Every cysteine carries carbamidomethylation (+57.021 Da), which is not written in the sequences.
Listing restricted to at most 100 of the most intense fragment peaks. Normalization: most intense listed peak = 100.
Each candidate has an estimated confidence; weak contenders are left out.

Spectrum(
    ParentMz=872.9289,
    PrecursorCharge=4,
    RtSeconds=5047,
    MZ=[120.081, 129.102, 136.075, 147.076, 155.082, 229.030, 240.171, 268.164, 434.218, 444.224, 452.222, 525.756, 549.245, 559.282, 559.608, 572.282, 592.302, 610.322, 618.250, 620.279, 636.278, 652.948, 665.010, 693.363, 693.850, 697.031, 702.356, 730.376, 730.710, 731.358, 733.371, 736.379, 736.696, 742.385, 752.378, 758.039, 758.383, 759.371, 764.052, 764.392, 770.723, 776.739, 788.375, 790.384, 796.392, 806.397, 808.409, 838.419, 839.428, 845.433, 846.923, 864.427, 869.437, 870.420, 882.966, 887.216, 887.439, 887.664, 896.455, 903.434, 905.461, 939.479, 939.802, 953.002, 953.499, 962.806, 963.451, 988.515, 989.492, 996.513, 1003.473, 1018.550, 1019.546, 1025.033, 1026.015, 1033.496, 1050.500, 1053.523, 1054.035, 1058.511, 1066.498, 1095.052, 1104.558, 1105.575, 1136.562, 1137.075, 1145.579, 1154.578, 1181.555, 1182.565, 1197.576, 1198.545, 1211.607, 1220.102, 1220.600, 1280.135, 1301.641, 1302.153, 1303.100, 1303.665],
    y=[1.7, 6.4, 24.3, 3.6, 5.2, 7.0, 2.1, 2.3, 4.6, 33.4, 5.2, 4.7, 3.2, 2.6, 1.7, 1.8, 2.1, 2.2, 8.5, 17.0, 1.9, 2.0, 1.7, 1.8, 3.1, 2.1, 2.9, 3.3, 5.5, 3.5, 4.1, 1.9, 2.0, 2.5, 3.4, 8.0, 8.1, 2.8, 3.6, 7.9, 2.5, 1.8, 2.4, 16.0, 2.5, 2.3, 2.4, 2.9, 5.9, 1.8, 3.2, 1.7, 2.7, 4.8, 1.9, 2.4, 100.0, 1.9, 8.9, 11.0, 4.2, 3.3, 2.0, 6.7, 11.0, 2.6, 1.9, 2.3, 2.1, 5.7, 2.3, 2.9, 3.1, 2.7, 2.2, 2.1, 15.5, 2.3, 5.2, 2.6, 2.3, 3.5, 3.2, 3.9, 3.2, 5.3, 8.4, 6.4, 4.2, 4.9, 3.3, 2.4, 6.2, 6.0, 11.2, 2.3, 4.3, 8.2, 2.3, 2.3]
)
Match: KCDVDIRKDLYANTVLSGGTTMYPGIADRMQ
Reliability: very high, 99%
Alternative assignments: -
Molecular formula: C148H242N42O49S3
Calculated monoisotopic mass: 3487.6898 Da
Precursor mass error: -0.9 ppm
Matched intensity: 65%
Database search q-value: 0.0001
Neutral mass: 3487.686 Da
Fragment assignments:
136.075 imm Y
147.076 y1
155.082 int(PG)
268.164 int(PGI)
434.218 y3
444.224 b7 2+
525.756 y9 2+
549.245 y4
618.250 b5
620.279 y5
730.376 b12-H2O 2+
733.371 y6
736.379 b20 3+
790.384 y7
796.392 b13 2+
838.419 b14-NH3 2+
846.923 b14 2+
869.437 b7-H2O
870.420 b7-NH3
887.439 b7
896.455 b15 2+
953.002 b16 2+
953.499 b16 2+ M+1
996.513 b17 2+
1025.033 b18 2+
1033.496 y9-NH3
1050.500 y9
1053.523 b19 2+
1095.052 b20-H2O 2+
1145.579 b21-H2O 2+
1154.578 b21 2+
1181.555 y10
1182.565 y10 M+1
1211.607 b22-NH3 2+
1220.102 b22 2+
1220.600 b22 2+ M+1
1301.641 b23 2+
1302.153 b23 2+ M+1

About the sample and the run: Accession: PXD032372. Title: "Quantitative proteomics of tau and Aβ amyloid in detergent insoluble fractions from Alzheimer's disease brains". The origin of the sample is Homo sapiens. The digestion used Lys-N. The peptide ions were fragmented by HCD; the mass spectrometer was Orbitrap Eclipse.